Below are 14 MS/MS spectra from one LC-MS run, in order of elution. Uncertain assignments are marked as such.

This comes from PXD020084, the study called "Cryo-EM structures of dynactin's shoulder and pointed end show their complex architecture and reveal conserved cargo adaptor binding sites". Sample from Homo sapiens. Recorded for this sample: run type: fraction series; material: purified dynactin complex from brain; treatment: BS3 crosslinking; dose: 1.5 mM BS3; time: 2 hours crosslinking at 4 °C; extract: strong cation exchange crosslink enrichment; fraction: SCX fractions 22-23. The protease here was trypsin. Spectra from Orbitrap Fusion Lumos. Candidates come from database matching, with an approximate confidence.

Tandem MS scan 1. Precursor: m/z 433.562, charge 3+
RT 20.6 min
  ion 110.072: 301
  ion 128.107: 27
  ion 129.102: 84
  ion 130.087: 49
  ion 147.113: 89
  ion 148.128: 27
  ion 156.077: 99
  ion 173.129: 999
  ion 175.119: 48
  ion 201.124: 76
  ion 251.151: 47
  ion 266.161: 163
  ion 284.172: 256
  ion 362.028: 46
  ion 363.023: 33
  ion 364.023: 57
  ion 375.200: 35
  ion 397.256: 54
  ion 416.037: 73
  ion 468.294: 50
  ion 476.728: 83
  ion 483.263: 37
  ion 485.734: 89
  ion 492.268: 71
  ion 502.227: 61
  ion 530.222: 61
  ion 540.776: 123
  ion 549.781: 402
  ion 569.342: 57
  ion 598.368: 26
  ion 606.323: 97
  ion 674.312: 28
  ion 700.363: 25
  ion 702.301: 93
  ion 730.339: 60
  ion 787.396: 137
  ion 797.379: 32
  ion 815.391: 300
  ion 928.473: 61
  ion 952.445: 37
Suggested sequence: SLDREETAIHK (confidence 99%)
Elemental formula: C54H91N17O20 | Share of listed intensity explained: 69% | From protein: Protocadherin-9 (PCDH9, Q9HC56) | Taxon: Homo sapiens
Assigned peaks:
147.113 → y1
284.172 → y2
397.256 → y3
468.294 → y4
569.342 → y5
492.268 → y8(2+)
549.781 → y9(2+)
606.323 → y10(2+)
201.124 → b2
730.339 → b6
129.102 → y1-18
130.087 → y1-17
266.161 → y2-18
483.263 → y8-18(2+)
540.776 → y9-18(2+)
173.129 → a2
251.151 → int. IH
530.222 → int. DREE
110.072 → Imm-H

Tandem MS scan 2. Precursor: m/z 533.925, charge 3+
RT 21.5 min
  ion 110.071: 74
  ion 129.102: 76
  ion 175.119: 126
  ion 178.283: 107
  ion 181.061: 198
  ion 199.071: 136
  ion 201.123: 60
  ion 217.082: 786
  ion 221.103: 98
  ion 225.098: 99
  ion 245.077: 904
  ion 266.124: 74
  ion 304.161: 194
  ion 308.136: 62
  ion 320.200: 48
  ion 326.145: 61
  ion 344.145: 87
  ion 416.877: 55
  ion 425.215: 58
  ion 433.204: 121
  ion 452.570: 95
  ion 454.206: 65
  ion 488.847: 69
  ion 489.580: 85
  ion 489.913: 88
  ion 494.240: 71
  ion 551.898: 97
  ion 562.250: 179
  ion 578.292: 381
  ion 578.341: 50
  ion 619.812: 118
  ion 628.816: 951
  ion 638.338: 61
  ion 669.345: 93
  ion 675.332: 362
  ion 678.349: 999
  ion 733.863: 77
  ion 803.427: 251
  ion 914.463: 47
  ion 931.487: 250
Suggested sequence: DEVTSHQKLEEER (confidence 99%)
Elemental formula: C65H106N20O27 | Share of listed intensity explained: 84% | From protein: CAP-Gly domain-containing linker protein 1 (CLIP1, P30622) | Taxon: Homo sapiens
Assigned peaks:
175.119 → y1
304.161 → y2
433.204 → y3
562.250 → y4
675.332 → y5
803.427 → y6
931.487 → y7
578.292 → y9(2+)
628.816 → y10(2+)
678.349 → y11(2+)
452.570 → y11(3+)
245.077 → b2
344.145 → b3
914.463 → y7-17
619.812 → y10-18(2+)
669.345 → y11-18(2+)
733.863 → y12-18(2+)
217.082 → a2
201.123 → int. VT
225.098 → int. SH
266.124 → int. HQ
308.136 → int. TSH-18
326.145 → int. TSH
425.215 → int. VTSH
454.206 → int. TSHQ
110.071 → Imm-H

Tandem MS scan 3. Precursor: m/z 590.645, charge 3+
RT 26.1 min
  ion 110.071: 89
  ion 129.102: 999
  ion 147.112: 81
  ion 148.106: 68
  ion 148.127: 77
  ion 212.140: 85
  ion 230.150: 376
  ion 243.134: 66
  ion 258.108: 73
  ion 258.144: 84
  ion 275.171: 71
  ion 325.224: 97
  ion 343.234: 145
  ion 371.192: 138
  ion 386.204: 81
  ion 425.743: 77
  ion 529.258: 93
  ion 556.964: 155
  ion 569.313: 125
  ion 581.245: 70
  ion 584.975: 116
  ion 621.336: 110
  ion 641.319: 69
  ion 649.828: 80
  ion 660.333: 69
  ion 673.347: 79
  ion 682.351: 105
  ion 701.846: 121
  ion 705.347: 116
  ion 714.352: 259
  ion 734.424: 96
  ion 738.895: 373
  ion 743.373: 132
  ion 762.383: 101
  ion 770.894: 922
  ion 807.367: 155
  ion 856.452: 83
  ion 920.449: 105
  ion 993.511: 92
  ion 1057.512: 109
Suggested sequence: TKLEQLHIM[Oxidation]QEQQK (confidence 99%)
Elemental formula: C75H128N22O25S | Share of listed intensity explained: 90% | From protein: SCY1-like protein 2 (SCYL2, Q6P3W7) | Taxon: Homo sapiens
Assigned peaks:
147.112 → y1
275.171 → y2
660.333 → y5
807.367 → y6
920.449 → y7
1057.512 → y8
529.258 → y8(2+)
649.828 → y10(2+)
714.352 → y11(2+)
770.894 → y12(2+)
556.964 → y13(3+)
230.150 → b2
343.234 → b3
425.743 → b7(2+)
129.102 → y1-18
258.144 → y2-17
386.204 → y3-17
743.373 → y6-64
856.452 → y7-64
993.511 → y8-64
641.319 → y10-17(2+)
682.351 → y11-64(2+)
705.347 → y11-18(2+)
738.895 → y12-64(2+)
762.383 → y12-17(2+)
212.140 → b2-18
325.224 → b3-18
569.313 → p-64(3+)
584.975 → p-17(3+)
243.134 → int. LE
258.108 → int. EQ
371.192 → int. LEQ
110.071 → Imm-H

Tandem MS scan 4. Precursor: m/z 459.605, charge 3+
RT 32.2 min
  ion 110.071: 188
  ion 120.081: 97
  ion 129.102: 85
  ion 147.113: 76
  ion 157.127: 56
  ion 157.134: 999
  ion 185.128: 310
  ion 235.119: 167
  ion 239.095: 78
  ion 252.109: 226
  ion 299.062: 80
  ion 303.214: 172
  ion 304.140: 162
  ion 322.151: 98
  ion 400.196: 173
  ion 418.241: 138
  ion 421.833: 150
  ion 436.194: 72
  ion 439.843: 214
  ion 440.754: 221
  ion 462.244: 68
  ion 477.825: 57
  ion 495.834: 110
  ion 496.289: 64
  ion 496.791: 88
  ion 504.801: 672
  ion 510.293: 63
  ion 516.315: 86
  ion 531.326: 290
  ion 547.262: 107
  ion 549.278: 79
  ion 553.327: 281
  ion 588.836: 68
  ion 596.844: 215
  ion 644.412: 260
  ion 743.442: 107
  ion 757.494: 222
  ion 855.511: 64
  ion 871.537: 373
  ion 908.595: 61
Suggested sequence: ALSPHNILLDRK (confidence 99%)
Elemental formula: C61H105N19O17 | Share of listed intensity explained: 72% | From protein: TBC domain-containing protein kinase-like protein (TBCK, Q8TEA7) | Taxon: Homo sapiens
Assigned peaks:
147.113 → y1
303.214 → y2
418.241 → y3
531.326 → y4
644.412 → y5
757.494 → y6
871.537 → y7
504.801 → y8(2+)
553.327 → y9(2+)
596.844 → y10(2+)
185.128 → b2
129.102 → y1-18
496.289 → y8-17(2+)
157.134 → a2
235.119 → int. PH
252.109 → int. HN
304.140 → int. SPH-18
322.151 → int. SPH
436.194 → int. SPHN
462.244 → int. PHNI
110.071 → Imm-H

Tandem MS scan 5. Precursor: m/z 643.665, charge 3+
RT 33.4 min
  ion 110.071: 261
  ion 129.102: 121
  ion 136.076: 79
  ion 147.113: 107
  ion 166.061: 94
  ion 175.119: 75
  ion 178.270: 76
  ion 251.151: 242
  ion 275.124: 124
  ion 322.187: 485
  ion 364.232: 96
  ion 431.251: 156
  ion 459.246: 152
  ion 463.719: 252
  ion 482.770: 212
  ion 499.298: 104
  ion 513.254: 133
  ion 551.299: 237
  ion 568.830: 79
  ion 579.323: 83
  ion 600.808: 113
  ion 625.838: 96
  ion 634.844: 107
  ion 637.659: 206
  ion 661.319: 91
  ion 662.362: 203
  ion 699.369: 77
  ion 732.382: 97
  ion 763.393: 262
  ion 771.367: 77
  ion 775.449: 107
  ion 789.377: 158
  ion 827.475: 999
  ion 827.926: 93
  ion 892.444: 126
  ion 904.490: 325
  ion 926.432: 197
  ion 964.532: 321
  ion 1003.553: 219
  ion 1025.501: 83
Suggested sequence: RGLTAYLEVHQQEQEK (confidence 99%)
Elemental formula: C83H133N25O28 | Share of listed intensity explained: 45% | From protein: Rho family-interacting cell polarization regulator 1 (RIPOR1, Q6ZS17) | Taxon: Homo sapiens
Assigned peaks:
147.113 → y1
661.319 → y5
789.377 → y6
926.432 → y7
463.719 → y7(2+)
1025.501 → y8
513.254 → y8(2+)
499.298 → b5
662.362 → b6
775.449 → b7
904.490 → b8
1003.553 → b9
634.844 → b11(2+)
763.393 → b13(2+)
129.102 → y1-18
771.367 → y6-18
625.838 → b11-18(2+)
637.659 → p-18(3+)
110.071 → Imm-H
136.076 → Imm-Y

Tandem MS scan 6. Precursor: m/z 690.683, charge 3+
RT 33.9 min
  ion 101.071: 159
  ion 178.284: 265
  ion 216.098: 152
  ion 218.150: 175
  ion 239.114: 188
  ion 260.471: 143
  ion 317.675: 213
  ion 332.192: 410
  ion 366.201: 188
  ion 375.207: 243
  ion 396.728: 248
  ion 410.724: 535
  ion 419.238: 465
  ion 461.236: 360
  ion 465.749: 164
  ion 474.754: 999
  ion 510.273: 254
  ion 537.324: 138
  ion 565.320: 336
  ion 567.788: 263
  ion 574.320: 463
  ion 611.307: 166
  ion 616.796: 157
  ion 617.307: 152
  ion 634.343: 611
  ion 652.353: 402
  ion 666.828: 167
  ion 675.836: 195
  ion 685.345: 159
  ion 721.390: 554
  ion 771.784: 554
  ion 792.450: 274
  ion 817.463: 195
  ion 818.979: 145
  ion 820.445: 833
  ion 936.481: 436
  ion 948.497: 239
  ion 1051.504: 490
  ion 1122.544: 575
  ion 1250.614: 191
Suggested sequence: THRGLSPAQADSQFLENAK (confidence 99%)
Elemental formula: C88H140N28O30 | Share of listed intensity explained: 80% | From protein: Band 4.1-like protein 2 (EPB41L2, O43491) | Taxon: Homo sapiens
Assigned peaks:
218.150 → y2
332.192 → y3
461.236 → y4
574.320 → y5
721.390 → y6
936.481 → y8
1051.504 → y9
1122.544 → y10
1250.614 → y11
239.114 → b2
565.320 → b5
652.353 → b6
375.207 → b7(2+)
820.445 → b8
410.724 → b8(2+)
948.497 → b9
474.754 → b9(2+)
510.273 → b10(2+)
567.788 → b11(2+)
611.307 → b12(2+)
616.796 → y11-18(2+)
634.343 → b6-18
317.675 → b6-18(2+)
366.201 → b7-18(2+)
465.749 → b9-18(2+)
666.828 → b13-17(2+)
537.324 → a5
792.450 → a8
216.098 → int. SQ
101.071 → Imm-Q

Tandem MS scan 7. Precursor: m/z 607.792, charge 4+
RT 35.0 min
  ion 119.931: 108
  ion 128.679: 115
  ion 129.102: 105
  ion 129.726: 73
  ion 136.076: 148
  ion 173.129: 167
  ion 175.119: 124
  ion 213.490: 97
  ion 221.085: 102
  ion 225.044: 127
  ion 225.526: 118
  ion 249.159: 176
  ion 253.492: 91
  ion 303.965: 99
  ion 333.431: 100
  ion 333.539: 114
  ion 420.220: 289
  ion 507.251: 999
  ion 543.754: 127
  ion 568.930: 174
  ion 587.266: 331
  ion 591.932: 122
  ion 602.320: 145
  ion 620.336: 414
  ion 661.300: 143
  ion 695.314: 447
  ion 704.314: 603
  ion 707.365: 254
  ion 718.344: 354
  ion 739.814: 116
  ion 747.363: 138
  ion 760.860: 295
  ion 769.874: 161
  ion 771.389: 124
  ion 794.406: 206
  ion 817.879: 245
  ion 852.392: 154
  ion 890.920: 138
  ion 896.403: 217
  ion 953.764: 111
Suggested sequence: RGVSGDRDENSFSLNSSISSSAR (confidence 90%)
Elemental formula: C96H158N34O40 | Share of listed intensity explained: 59% | From protein: Microtubule-associated protein 2 (MAP2, P11137) | Taxon: Homo sapiens
Assigned peaks:
175.119 → y1
420.220 → y4
507.251 → y5
620.336 → y6
707.365 → y7
794.406 → y8
543.754 → b10(2+)
587.266 → b11(2+)
704.314 → b13(2+)
760.860 → b14(2+)
817.879 → b15(2+)
602.320 → y6-18
695.314 → b13-18(2+)
852.392 → b16-18(2+)
896.403 → b17-17(2+)

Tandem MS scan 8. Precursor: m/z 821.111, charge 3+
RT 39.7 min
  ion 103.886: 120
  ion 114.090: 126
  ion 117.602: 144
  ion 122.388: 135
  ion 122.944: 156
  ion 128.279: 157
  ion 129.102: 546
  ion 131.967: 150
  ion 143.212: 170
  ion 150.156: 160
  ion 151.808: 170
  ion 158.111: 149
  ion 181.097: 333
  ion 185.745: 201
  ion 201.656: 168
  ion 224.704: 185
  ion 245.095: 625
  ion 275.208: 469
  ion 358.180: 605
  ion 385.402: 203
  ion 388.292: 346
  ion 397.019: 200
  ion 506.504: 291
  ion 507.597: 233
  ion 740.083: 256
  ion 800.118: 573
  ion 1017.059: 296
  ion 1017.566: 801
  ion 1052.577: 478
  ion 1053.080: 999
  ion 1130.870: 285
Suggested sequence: M[Oxidation]PLATSTDHGHNLQTVQLLIKK (confidence 60%)
Assigned peaks:
275.208 → y2
388.292 → y3
1017.059 → y18(2+)
1052.577 → y19(2+)
245.095 → b2
358.180 → b3
129.102 → y1-18
181.097 → b2-64
1053.080 → y19(2+)+i

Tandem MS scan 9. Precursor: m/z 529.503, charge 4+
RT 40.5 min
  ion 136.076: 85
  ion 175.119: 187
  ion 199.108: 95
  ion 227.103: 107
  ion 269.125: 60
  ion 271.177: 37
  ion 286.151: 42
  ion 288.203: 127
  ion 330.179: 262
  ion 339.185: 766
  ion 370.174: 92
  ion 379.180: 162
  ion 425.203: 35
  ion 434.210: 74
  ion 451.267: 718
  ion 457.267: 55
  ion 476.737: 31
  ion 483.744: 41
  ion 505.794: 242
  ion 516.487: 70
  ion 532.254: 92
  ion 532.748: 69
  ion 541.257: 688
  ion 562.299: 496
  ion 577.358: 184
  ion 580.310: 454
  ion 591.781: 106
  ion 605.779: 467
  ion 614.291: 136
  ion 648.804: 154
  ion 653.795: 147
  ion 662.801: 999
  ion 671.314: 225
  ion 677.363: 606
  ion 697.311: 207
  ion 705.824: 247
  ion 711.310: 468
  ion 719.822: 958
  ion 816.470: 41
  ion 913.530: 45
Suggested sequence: ERYFDRVDENNPEYLR (confidence 99%)
Elemental formula: C92H135N27O31 | Share of listed intensity explained: 80% | From protein: Alpha-adducin (ADD1, P35611) | Taxon: Homo sapiens
Assigned peaks:
175.119 → y1
288.203 → y2
451.267 → y3
580.310 → y4
677.363 → y5
339.185 → y5(2+)
286.151 → b2
711.310 → b5
434.210 → b6(2+)
483.744 → b7(2+)
541.257 → b8(2+)
605.779 → b9(2+)
662.801 → b10(2+)
719.822 → b11(2+)
271.177 → y2-17
562.299 → y4-18
330.179 → y5-18(2+)
269.125 → b2-17
425.203 → b6-18(2+)
532.254 → b8-18(2+)
532.748 → b8-17(2+)
653.795 → b10-18(2+)
199.108 → int. PE-28
227.103 → int. PE
136.076 → Imm-Y

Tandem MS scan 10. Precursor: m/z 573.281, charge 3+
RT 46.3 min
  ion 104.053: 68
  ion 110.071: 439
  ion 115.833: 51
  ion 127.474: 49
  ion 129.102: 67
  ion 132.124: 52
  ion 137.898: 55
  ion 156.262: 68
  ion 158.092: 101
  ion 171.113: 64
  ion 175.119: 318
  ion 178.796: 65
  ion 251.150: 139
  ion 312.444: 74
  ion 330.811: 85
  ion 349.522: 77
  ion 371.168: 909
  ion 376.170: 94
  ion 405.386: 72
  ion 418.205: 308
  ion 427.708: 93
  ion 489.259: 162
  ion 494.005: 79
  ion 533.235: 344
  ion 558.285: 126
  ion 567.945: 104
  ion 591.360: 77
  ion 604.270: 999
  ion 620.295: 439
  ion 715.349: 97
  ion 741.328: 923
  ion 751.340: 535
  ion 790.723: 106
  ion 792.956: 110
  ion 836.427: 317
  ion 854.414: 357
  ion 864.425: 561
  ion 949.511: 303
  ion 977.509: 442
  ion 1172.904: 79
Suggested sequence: RNAFMMLIHADQDR (confidence 99%)
Elemental formula: C72H116N24O21S2 | Share of listed intensity explained: 83% | From protein: Coatomer subunit beta (COPB1, P53618) | Taxon: Homo sapiens
Assigned peaks:
175.119 → y1
418.205 → y3
533.235 → y4
604.270 → y5
741.328 → y6
371.168 → y6(2+)
854.414 → y7
427.708 → y7(2+)
489.259 → b4
620.295 → b5
751.340 → b6
376.170 → b6(2+)
864.425 → b7
977.509 → b8
158.092 → y1-17
836.427 → a7
949.511 → a8
251.150 → int. IH
104.053 → Imm-M
110.071 → Imm-H

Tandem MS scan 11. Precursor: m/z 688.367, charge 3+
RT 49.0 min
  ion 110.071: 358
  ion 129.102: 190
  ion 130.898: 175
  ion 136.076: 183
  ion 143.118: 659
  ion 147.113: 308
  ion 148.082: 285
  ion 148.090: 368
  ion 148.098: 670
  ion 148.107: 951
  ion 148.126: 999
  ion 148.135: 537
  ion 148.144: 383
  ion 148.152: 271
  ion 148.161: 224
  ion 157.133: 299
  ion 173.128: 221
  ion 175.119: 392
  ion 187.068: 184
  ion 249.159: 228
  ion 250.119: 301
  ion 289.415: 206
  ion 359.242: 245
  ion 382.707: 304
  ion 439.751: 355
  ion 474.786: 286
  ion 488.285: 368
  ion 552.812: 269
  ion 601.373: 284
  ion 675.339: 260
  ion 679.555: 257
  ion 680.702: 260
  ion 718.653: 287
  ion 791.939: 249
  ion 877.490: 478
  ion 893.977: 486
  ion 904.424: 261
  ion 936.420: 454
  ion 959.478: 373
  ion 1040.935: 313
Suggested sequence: IHLREDLVQDQDLEAIR (confidence 90%)
Elemental formula: C88H147N27O30 | Share of listed intensity explained: 22% | From protein: Protein zer-1 homolog (ZER1, Q7Z7L7) | Taxon: Homo sapiens
Assigned peaks:
175.119 → y1
359.242 → y3
488.285 → y4
601.373 → y5
959.478 → y8
382.707 → b6(2+)
877.490 → b7
552.812 → b9(2+)
110.071 → Imm-H

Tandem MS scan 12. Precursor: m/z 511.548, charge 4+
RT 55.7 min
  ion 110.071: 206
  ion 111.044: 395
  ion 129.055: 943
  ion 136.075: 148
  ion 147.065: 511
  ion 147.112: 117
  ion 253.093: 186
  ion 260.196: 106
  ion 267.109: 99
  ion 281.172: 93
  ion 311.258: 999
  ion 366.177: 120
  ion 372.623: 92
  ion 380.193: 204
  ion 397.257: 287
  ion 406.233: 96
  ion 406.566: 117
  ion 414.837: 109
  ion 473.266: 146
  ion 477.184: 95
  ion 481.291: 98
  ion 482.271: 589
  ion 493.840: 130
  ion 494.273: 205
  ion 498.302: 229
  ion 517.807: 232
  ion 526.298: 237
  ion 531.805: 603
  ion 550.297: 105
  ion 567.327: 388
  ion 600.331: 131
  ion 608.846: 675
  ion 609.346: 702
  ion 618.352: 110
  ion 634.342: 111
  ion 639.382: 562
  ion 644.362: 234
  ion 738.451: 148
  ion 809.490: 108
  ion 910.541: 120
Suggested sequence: RLIDLHTNVATAVLEHIK (confidence 99%)
Elemental formula: C91H155N27O26 | Share of listed intensity explained: 55% | From protein: Sec1 family domain-containing protein 1 (SCFD1, Q8WVM8) | Taxon: Homo sapiens
Assigned peaks:
147.112 → y1
260.196 → y2
397.257 → y3
526.298 → y4
639.382 → y5
738.451 → y6
809.490 → y7
910.541 → y8
498.302 → b4
482.271 → b8(2+)
531.805 → b9(2+)
567.327 → b10(2+)
473.266 → b8-18(2+)
608.846 → b11-18(2+)
644.362 → b12-18(2+)
267.109 → int. EH
366.177 → int. DLH
380.193 → int. LEH
110.071 → Imm-H
609.346 → b11-18(2+)+i

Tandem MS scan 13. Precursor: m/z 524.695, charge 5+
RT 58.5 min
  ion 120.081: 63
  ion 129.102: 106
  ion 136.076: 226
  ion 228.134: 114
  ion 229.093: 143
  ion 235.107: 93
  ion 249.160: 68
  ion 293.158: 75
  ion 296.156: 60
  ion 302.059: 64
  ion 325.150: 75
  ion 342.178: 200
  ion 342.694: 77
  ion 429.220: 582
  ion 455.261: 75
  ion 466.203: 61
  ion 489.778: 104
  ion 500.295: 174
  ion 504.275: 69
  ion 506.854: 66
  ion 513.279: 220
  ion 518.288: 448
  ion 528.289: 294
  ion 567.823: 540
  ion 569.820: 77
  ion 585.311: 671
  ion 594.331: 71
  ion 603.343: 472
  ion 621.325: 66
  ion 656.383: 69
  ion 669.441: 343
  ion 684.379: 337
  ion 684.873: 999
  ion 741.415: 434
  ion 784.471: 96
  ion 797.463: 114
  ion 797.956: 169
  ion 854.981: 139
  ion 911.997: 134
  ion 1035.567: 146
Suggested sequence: RSGAGVGVLNNLLYAVGGHDGPLVRK (confidence 99%)
Elemental formula: C115H191N37O33 | Share of listed intensity explained: 94% | From protein: Kelch-like protein 2 (KLHL2, O95198) | Taxon: Homo sapiens
Assigned peaks:
669.441 → y6
784.471 → y7
489.778 → y9(2+)
1035.567 → y10
518.288 → y10(2+)
567.823 → y11(2+)
603.343 → y12(2+)
684.873 → y13(2+)
741.415 → y14(2+)
797.956 → y15(2+)
854.981 → y16(2+)
911.997 → y17(2+)
429.220 → b5
528.289 → b6
585.311 → b7
293.158 → b7(2+)
684.379 → b8
342.694 → b8(2+)
797.463 → b9
513.279 → b11(2+)
569.820 → b12(2+)
129.102 → y1-18
594.331 → y12-18(2+)
504.275 → b11-18(2+)
500.295 → a6
656.383 → a8
228.134 → int. LN
229.093 → int. NN
235.107 → int. YA
342.178 → int. LNN
455.261 → int. LNNL
136.076 → Imm-Y

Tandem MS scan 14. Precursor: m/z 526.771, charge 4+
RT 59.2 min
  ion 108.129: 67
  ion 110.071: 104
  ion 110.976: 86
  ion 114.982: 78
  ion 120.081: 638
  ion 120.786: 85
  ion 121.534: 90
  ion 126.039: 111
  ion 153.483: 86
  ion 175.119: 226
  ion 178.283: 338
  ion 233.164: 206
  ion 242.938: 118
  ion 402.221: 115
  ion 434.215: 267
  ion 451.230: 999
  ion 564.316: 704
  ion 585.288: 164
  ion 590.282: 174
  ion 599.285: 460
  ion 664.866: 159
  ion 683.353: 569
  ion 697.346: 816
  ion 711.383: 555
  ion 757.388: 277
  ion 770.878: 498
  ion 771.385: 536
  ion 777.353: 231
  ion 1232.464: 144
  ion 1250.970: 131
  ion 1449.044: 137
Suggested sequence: RYNLDDYRTPVFIFER (confidence 90%)
Elemental formula: C97H142N26O27 | Share of listed intensity explained: 67% | From protein: E3 ubiquitin-protein ligase UBR4 (UBR4, Q5T4S7) | Taxon: Homo sapiens
Assigned peaks:
175.119 → y1
451.230 → y3
564.316 → y4
711.383 → y5
434.215 → b3
777.353 → b6
599.285 → b9(2+)
697.346 → b11(2+)
770.878 → b12(2+)
590.282 → b9-18(2+)
120.081 → Imm-F
771.385 → b12(2+)+i